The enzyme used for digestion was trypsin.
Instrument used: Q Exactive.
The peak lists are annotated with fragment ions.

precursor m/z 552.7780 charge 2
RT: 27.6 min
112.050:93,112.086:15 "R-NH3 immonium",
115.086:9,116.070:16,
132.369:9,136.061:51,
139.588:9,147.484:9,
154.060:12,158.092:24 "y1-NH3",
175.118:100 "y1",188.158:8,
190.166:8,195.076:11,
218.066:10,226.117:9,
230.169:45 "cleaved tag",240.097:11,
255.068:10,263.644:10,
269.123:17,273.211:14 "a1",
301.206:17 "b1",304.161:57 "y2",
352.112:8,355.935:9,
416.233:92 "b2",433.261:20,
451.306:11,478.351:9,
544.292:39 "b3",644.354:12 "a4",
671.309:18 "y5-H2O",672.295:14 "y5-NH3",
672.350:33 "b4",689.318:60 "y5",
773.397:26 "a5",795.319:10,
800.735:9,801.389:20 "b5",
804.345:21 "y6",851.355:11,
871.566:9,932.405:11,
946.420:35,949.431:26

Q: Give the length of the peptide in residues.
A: A total of 7 residues.

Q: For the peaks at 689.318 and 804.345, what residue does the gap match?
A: A residue mass of 115.027, that of aspartate (D), matches the observed gap of 115.027.

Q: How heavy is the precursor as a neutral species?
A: 1103.541 Da. Working: subtract the proton mass 1.00728 from the m/z, then multiply by 2.

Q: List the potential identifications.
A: [TMT6plex]-ADQQEER - confident

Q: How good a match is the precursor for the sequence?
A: Error in ppm: +0.4 (calculated m/z 552.7778).

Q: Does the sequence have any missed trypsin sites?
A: The peptide contains none.